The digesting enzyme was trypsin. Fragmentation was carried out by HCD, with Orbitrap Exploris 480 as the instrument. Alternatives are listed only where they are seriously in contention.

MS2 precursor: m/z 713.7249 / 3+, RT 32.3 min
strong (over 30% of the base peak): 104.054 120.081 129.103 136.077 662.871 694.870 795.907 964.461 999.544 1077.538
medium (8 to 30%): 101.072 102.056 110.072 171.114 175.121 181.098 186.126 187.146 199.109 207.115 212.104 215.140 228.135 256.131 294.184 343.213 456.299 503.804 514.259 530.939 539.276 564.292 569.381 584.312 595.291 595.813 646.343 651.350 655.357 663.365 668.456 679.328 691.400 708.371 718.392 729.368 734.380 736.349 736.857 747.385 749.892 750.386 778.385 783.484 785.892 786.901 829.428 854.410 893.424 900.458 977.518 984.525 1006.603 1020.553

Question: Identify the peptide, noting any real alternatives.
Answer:
1) GKAWKFGHDIDTDVIIPAR (prob. 99%)

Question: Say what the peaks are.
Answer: 110.072: immonium H | 120.081: immonium F | 175.121: y1 | 186.126: b2 | 343.213: y3 | 456.299: y4 | 514.259: b9++ | 569.381: y5 | 668.456: y6 | 718.392: b6 | 736.349: b13++ | 736.857: b13++ isotope | 783.484: y7 | 785.892: b14++ | 977.518: y17++ | 999.544: y9
Further peaks fit a co-eluting peptide: LTNNGLDKGFFMQPTILADVDNKM(+15.99)R (4+, m/z 714.36): 215.140: b2 | 679.328: y5 | 893.424: y7 | 964.461: y8 | 1077.538: y9